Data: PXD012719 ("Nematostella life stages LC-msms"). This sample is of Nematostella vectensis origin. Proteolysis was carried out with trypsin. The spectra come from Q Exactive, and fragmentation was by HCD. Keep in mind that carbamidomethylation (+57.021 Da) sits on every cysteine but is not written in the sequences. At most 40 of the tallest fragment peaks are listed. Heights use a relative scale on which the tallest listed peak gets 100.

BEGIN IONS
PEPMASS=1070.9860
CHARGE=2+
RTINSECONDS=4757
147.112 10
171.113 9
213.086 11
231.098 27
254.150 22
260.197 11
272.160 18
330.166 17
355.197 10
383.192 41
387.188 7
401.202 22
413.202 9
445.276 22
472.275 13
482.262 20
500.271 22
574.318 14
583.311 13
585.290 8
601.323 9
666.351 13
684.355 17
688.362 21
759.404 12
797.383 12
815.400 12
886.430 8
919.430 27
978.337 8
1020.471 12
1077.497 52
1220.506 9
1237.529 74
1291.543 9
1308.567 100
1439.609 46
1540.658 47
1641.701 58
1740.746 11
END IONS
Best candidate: GLTEVTTMACGTCANENAIK (prob. 0.99)
Modifications: only the fixed ones
Molecular formula: C85H145N25O33S3
Calculated mass: 2139.9599 Da
Precursor mass error: -1.1 ppm
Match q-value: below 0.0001
Protein match: (S)-3-amino-2-methylpropionate transaminase (NEMVEDRAFT_v1g227385, A7SPT6)
Taxon: Nematostella vectensis
Observed mass: 2139.957 Da
Order not fixed by the main ion series: G1-L2, N17-A18
Peak annotations: y1 147.112; y2 260.197; y4 445.276; y5 574.318; y6 688.362; y7 759.404; y8 919.430; y9 1020.471; y10 1077.497; y11 1237.529; y12 1308.567; y13 1439.609; y14 1540.658; y15 1641.701; b2 171.113; b3 272.160; b4 401.202; b5 500.271; b6 601.323; y11-NH3 1220.506; y12-NH3 1291.543; b3-H2O 254.150; b4-H2O 383.192; b5-H2O 482.262; b6-H2O 583.311; b7-H2O 684.355; b8-H2O 815.400; b9-H2O 886.430; a5 472.275; int TE-H2O 213.086; int TE 231.098; int TEV 330.166